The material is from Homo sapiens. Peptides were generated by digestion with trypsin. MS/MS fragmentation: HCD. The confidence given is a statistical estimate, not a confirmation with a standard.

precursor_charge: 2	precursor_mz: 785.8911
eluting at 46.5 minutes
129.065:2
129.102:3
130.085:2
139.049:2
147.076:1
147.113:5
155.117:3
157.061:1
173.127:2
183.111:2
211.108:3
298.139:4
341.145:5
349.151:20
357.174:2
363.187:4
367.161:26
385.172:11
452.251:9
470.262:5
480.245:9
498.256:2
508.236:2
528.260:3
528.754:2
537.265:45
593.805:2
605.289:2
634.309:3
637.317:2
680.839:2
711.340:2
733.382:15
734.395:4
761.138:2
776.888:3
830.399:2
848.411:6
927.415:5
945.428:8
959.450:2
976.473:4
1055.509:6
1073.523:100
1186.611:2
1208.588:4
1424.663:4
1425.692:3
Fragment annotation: 147.113 = y1 +K, 363.187 = y3 +SE, 634.309 = y5 +RD, 733.382 = y6 +V, 848.411 = y7 +D, 976.473 = y8 +Q, 1073.523 = y9 +P, 537.265 = y9++, 1186.611 = y10 +I, 593.805 = y10++, 637.317 = y11++ +S, 680.839 = y12++ +S, 211.108 = b2 +[-17.0265]-QV, 298.139 = b3 +S, 385.172 = b4 +S, 498.256 = b5 +I, 1208.588 = b11, 1424.663 = b13 +SE, 129.102 = y1-H2O, 130.085 = y1-NH3, 830.399 = y7-H2O, 959.450 = y8-NH3, 1055.509 = y9-H2O, 528.260 = y9-H2O++, 528.754 = y9-NH3++, 367.161 = b4-H2O, 480.245 = b5-H2O, 183.111 = a2, 357.174 = a4, 470.262 = a5, 776.888 = precursor-H2O++, 341.145 = PQD internal, 711.340 = PQDVRD internal
Suggested sequence: [-17.0265]-QVSSIPQDVRDSEK
Estimated probability: 0.99
Competing matches: none close
Modified residues: cyclisation to pyroglutamate on the N-terminus | Elemental formula: C65H107N19O26 | Cleavages seen: 10 of 13 | Source protein: Zinc finger protein 518A (ZNF518A, Q6AHZ1) | Taxon: Homo sapiens | Order not shown by the fragments: Q1-V2, R10-D11, S12-E13